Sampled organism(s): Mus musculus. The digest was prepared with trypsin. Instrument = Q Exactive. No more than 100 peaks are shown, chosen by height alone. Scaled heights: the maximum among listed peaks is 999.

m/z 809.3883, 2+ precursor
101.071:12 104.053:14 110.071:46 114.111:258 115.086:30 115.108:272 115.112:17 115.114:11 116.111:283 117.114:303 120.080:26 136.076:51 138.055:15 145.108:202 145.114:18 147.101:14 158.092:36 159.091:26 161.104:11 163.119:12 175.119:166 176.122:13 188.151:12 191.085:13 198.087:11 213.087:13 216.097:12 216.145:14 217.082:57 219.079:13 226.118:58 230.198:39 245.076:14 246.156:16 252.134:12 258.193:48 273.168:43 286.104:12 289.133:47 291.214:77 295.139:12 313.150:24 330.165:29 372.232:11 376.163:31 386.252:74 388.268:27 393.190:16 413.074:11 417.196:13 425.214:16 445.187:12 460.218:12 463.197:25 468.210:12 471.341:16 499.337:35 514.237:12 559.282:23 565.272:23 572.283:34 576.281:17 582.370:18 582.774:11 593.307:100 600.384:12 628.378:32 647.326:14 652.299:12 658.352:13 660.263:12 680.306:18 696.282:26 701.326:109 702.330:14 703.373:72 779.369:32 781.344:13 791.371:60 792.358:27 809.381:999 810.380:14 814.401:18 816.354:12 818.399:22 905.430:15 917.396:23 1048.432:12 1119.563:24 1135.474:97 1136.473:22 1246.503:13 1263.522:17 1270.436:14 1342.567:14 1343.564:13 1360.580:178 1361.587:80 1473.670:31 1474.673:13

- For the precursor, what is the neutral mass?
  Evaluating 2 × (m/z − 1.00728) gives 1616.762 Da.

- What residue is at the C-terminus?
  Arginine, written R.

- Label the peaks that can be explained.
  175.119 is y1 +R; 425.214 is y3 +YS; 572.283 is y4 +F; 701.326 is y5 +E; 816.354 is y6 +D; 917.396 is y7 +T; 1048.432 is y8 +M; 1135.474 is y9 +S; 1263.522 is y10 +Q; 1360.580 is y11 +P; 258.193 is b1 +(+144.10)-I; 158.092 is y1-NH3; 1246.503 is y10-NH3; 1342.567 is y11-H2O; 230.198 is a1; 295.139 is int. PQS-H2O; 313.150 is int. PQS; 660.263 is int. PQSMTD; 101.071 is immonium Q; 104.053 is immonium M; 120.080 is immonium F; 136.076 is immonium Y; 145.108 is whole tag; 114.111 is reporter; 115.108 is reporter; 115.112 is reporter; 115.114 is reporter; 116.111 is reporter; 117.114 is reporter; 176.122 is y1 M+1; 702.330 is y5 M+1; 1136.473 is y9 M+1; 1343.564 is y11-H2O M+1; 1361.587 is y11 M+1

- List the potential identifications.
  (+144.10)-IPQSMTDEFYSR
Certainty: firm

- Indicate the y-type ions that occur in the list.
  y1, y3, y4, y5, y6, y7, y8, y9, y10 and y11.

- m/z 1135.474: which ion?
  m/z 1135.474 is due to y9, that is, the last 9 residues (SMTDEFYSR), charge 1+.

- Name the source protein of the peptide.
  V-type proton ATPase subunit B, kidney isoform (Atp6v1b1, Q91YH6), residues 489 to 500.

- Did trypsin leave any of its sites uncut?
  No site was missed.